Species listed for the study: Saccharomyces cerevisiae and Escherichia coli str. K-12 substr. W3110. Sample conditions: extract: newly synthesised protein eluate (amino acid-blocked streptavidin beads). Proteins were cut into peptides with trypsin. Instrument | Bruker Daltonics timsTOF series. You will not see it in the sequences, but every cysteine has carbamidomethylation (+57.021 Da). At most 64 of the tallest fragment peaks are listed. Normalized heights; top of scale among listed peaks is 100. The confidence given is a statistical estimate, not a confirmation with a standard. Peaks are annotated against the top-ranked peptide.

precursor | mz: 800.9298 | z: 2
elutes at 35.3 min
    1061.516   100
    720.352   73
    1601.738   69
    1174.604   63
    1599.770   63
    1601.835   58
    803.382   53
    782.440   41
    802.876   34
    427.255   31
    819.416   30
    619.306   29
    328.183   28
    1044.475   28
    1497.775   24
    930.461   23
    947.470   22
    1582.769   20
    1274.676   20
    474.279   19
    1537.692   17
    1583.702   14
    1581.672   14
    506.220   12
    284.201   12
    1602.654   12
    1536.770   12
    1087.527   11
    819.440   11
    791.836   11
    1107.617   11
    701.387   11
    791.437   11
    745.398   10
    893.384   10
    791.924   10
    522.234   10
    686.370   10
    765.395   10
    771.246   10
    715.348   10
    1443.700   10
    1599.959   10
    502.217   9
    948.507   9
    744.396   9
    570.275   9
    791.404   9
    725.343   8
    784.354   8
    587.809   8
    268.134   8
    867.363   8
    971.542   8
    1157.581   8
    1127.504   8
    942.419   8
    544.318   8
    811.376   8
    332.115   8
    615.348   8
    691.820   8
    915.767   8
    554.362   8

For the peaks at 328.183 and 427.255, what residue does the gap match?
The distance between the peaks is 99.072, which fits the residue mass of valine (V), 99.068.

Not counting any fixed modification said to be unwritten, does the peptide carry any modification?
No, none to report.

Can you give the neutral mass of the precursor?
The expression (m/z − 1.00728) × 2 evaluates to 1599.845 Da.

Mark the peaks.
mz,ion
506.220,y4
619.306,y5
720.352,y6
819.416,y7
947.470,y8
1061.516,y9
1174.604,y10
587.809,y10 2+
744.396,y13 2+
328.183,b3
427.255,b4
782.440,b7
930.461,y8-NH3
1044.475,y9-NH3
1157.581,y10-NH3
791.924,precursor-H2O 2+

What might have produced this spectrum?
IDVVINQVTISDER (confident, 99%)

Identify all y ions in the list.
y4, y5, y6, y7, y8, y9, y10 and y13.

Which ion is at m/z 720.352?
Peak m/z 720.352 -> y6: the last 6 residues (TISDER), charge 1+.

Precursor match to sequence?
Referenced to the computed m/z of 800.9307, the error is -1.1 ppm.